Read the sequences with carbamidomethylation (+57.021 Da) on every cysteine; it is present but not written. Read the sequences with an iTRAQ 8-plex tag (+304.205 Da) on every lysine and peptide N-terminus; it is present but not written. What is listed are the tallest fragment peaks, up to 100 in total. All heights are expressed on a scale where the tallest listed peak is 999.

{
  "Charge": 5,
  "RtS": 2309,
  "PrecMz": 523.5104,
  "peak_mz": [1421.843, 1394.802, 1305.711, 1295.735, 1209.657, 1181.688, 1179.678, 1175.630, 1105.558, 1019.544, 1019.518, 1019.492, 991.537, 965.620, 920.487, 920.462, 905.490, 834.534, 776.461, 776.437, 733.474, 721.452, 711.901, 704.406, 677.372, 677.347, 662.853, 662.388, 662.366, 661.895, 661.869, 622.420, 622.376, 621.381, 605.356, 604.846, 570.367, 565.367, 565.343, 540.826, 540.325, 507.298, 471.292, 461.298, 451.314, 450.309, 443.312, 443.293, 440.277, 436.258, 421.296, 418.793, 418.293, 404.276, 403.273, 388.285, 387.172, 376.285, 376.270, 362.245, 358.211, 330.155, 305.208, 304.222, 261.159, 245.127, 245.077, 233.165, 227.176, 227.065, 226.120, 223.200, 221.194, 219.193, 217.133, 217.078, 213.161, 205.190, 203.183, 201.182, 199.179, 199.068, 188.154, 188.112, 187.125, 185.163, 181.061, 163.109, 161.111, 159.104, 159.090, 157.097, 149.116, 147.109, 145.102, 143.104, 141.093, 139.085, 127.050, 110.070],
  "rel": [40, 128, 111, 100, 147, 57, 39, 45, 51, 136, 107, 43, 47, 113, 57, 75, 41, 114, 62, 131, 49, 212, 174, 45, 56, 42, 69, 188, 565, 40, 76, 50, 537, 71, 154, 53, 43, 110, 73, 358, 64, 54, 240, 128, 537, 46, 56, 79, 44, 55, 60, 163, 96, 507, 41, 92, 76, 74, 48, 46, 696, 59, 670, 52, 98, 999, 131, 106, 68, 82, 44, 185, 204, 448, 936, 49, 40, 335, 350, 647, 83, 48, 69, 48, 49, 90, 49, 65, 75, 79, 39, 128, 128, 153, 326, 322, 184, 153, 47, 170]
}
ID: VKEDENVPFLLVGNK, confident
Formula: C98[13C]21H197N28[15N]3O33
Precursor error: -5.7 ppm
Matched intensity: 31%
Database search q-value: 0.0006
Source protein: Small monomeric GTPase (RALA, A0ABI7XH31)
Measured neutral mass: 2612.516 Da
Order not shown by the fragments: P8-L10
Peaks accounted for: y1 (451.31), y2 (565.37), y3 (622.38), y4 (721.45), y5 (834.53), b1 (404.28), b2^2+ (418.79), b3 (965.62), b4^2+ (540.83), b5^2+ (605.36), b6^2+ (662.37), b7^2+ (711.90), b6-18 (1305.71), a1 (376.29), internal PFL (358.21), internal PFLL (471.29), internal PFLLV (570.37), internal KED (677.37)

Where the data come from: Source species: Felis catus. Sample details: time: 7 days post-infection. Enzymatic digestion was performed using trypsin. For these measurements the instrument was TripleTOF 5600.